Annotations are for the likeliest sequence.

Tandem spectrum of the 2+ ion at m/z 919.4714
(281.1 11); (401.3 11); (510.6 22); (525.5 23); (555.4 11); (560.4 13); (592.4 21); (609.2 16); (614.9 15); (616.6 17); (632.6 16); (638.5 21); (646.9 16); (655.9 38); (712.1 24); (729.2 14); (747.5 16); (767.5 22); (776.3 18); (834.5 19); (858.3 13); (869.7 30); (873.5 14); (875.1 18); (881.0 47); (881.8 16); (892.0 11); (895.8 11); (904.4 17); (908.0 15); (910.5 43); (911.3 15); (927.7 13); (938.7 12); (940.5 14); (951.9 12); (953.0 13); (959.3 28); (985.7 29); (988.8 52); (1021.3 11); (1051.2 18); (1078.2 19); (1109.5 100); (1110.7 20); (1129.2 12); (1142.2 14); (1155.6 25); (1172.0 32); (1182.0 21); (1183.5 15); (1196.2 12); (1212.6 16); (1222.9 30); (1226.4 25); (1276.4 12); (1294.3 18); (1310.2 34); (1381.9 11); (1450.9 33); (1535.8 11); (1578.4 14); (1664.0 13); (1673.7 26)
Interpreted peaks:
525.5 → y5
638.5 → y6
655.9 → y13 2+
910.5 → p-H2O 2+
940.5 → b11-H2O
1222.9 → y12
1450.9 → b15
1664.0 → b18
Interpretation: GDGDLASIGTAEIIHAAAR - 0.98
Modifications: none
Theoretical neutral mass: 1836.9330 Da
Bonds covered: 6 of 18
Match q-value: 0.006
Protein: 2-oxoglutarate oxidoreductase (CPZ25_019425, A0A4V1GMI4)
Measured neutral mass: 1836.928 Da
Specificity: one end was not made by the enzyme

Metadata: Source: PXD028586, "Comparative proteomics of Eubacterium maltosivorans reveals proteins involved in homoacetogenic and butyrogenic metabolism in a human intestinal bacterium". The analysed material came from Eubacterium maltosivorans. Sample conditions: material: cells; time: late exponential phase. Enzyme: trypsin. Instrument: LTQ Orbitrap, CID. MS2 resolution: low (0.5 m/z tolerance).